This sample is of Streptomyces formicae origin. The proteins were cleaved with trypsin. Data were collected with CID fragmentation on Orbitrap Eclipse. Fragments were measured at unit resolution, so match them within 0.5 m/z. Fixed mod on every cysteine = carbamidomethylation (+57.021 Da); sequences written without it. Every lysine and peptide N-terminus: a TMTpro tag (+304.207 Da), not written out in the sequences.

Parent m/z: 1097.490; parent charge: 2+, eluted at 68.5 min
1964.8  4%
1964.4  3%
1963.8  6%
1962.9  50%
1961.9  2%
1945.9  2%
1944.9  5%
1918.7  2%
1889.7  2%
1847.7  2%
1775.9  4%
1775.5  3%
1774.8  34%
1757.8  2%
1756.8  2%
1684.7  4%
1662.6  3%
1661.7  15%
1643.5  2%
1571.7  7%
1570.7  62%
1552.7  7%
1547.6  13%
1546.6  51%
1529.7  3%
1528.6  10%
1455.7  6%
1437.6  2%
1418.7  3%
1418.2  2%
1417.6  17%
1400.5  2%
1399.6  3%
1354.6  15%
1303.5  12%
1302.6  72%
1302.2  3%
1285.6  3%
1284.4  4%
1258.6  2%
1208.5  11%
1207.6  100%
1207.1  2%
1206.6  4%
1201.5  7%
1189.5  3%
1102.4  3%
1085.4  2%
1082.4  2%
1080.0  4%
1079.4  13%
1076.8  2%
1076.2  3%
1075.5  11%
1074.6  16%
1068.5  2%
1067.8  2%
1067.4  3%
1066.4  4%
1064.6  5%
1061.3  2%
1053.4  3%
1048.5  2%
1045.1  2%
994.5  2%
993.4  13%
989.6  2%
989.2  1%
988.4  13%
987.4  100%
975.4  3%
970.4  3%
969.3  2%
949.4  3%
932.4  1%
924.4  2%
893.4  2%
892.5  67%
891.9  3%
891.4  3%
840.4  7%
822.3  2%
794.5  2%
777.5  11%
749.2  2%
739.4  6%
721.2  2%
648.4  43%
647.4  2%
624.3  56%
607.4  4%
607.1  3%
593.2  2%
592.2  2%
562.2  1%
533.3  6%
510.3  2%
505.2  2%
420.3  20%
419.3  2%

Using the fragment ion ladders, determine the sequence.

The 2+ precursor at m/z 1097.490 corresponds to a neutral mass of 2192.965 Da.

y ladder, read from the C-terminal end, beginning with water plus a proton (19.018):
y? 510.3: +491.3 = unidentified residues
y? 624.3: +114.0 = N
y? 739.4: +115.1 = D
y? 840.4: +101.0 = T
y? 987.4: +147.0 = F
y? 1102.4: +115.0 = D
y? 1201.5: +99.1 = V
y? 1302.6: +101.1 = T
y? 1417.6: +115.0 = D
y? 1546.6: +129.0 = E
y? 1661.7: +115.1 = D
y? 1774.8: +113.1 = L/I
From the last y ion up to MH+: 419.2 = D with the terminal +304.21

We read the b series from the N-terminus, starting from a proton (1.007):
b1 420.3: +419.3 = D with the terminal +304.21
b2 533.3: +113.0 = L/I
b3 648.4: +115.1 = D
b4 777.5: +129.1 = E
b5 892.5: +115.0 = D
b6 993.4: +100.9 = T
b8 1207.6: +214.2 = a gap, perhaps D + V, or L/I + T
b9 1354.6: +147.0 = F
b10 1455.7: +101.1 = T
b11 1570.7: +115.0 = D
b12 1684.7: +114.0 = N
b13 1847.7: +163.0 = Y
b14 1962.9: +115.2 = D
(MH+ - H2O) less the final b ion: 213.1 = a gap, perhaps G + R, or N + V

These singly charged ions give only part of the sequence: DLDEDTVDFTDNYD(213.1 Da). Each L may be isoleucine.

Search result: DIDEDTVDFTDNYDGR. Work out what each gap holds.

Gap 213.1 -> GR (213.123)
Peptide mass: 2192.967 Da (calculated).

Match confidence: confident
Ion assignments: 510.3 = y4+; 624.3 = y5+; 739.4 = y6+; 840.4 = y7+; 987.4 = y8+; 1102.4 = y9+; 1201.5 = y10+; 1302.6 = y11+; 1417.6 = y12+; 1546.6 = y13+; 1661.7 = y14+; 1774.8 = y15+; 420.3 = b1+; 533.3 = b2+; 648.4 = b3+; 777.5 = b4+; 892.5 = b5+; 993.4 = b6+; 1207.6 = b8+; 1354.6 = b9+; 1455.7 = b10+; 1570.7 = b11+; 1684.7 = b12+; 1847.7 = b13+; 1962.9 = b14+; 970.4 = y8-NH3+; 1085.4 = y9-NH3+; 1399.6 = y12-H2O+; 1528.6 = y13-H2O+; 1756.8 = y15-H2O+; 975.4 = b6-H2O+; 1074.6 = b7-H2O+; 1189.5 = b8-H2O+; 1437.6 = b10-H2O+; 1552.7 = b11-H2O+; 1944.9 = b14-H2O+; 1064.6 = a7+; 893.4 = b5+ 13C; 988.4 = y8+ 13C; 994.5 = b6+ 13C; 1075.5 = b7-H2O+ 13C; 1208.5 = b8+ 13C; 1303.5 = y11+ 13C; 1400.5 = y12-H2O+ 13C; 1547.6 = y13+ 13C; 1571.7 = b11+ 13C; 1662.6 = y14+ 13C; 1963.8 = b14+ 13C